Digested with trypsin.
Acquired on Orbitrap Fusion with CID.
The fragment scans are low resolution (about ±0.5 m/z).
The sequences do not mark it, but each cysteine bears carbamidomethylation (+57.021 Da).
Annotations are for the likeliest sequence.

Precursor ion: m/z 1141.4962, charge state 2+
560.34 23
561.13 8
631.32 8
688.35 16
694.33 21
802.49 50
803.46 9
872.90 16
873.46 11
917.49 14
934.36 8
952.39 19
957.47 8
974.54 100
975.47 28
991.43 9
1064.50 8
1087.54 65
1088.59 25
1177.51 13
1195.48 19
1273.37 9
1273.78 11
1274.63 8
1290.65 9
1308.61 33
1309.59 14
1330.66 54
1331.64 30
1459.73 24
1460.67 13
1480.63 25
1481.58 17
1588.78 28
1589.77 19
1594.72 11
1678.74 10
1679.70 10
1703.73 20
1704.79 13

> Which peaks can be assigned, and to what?
y5: 560.34
y6: 631.32
y7: 688.35
b7: 694.33
y8: 802.49
y8 13C: 803.46
y9: 917.49
b9-H2O: 934.36
b9: 952.39
y10-NH3: 957.47
y10: 974.54
y10 13C: 975.47
b10-H2O: 991.43
y20^2+: 1064.50
y11: 1087.54
y11 13C: 1088.59
b11-H2O: 1177.51
b11: 1195.48
y12: 1273.78
y12 13C: 1274.63
b12-H2O: 1290.65
b12: 1308.61
b12 13C: 1309.59
y13: 1330.66
y13 13C: 1331.64
y14: 1459.73
y14 13C: 1460.67
b14: 1480.63
b14 13C: 1481.58
y15: 1588.78
y15 13C: 1589.77
b15: 1594.72
y16: 1703.73
y16 13C: 1704.79

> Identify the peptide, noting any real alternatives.
1. GPFGGYDEEGWLGDNGAGEQVK	99%

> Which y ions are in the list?
y5, y6, y7, y8, y9, y10, y11, y12, y13, y14, y15, y16 and y20.